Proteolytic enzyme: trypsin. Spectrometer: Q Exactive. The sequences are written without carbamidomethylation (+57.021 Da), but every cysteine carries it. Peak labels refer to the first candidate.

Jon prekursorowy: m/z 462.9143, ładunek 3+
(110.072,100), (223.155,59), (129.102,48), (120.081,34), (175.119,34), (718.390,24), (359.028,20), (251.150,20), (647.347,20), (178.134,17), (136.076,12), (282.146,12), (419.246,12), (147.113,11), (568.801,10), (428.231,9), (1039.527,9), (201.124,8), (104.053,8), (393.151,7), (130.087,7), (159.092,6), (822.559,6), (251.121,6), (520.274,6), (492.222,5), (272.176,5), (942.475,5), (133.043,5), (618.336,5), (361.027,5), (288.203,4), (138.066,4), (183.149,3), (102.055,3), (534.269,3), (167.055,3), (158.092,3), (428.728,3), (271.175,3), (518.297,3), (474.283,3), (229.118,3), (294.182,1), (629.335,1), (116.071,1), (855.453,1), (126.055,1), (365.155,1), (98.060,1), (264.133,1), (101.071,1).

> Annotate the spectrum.
104.053 = immonium M, 110.072 = immonium H, 158.092 = y1-NH3, 175.119 = y1, 201.124 = internal LD-CO, 223.155 = a2, 229.118 = internal LD, 251.150 = b2, 264.133 = internal PPS-H2O, 271.175 = y2-NH3, 282.146 = internal PPS, 288.203 = y2, 419.246 = y3, 428.231 = y7²⁺, 520.274 = y9²⁺, 534.269 = y4, 568.801 = y10²⁺, 629.335 = y5-H2O, 647.347 = y5, 718.390 = y6, 855.453 = y7, 942.475 = y8, 1039.527 = y9

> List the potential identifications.
HIPPSHALDMIR (99%)

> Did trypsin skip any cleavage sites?
Missed sites: 0.

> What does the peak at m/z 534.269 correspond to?
It is y4 at m/z 534.269: the last 4 residues (DMIR), charge 1+.

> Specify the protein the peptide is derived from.
Serine/threonine-protein kinase BSK1 (BSK1, Q944A7), residues 267 to 278 (shared; other genes: 2).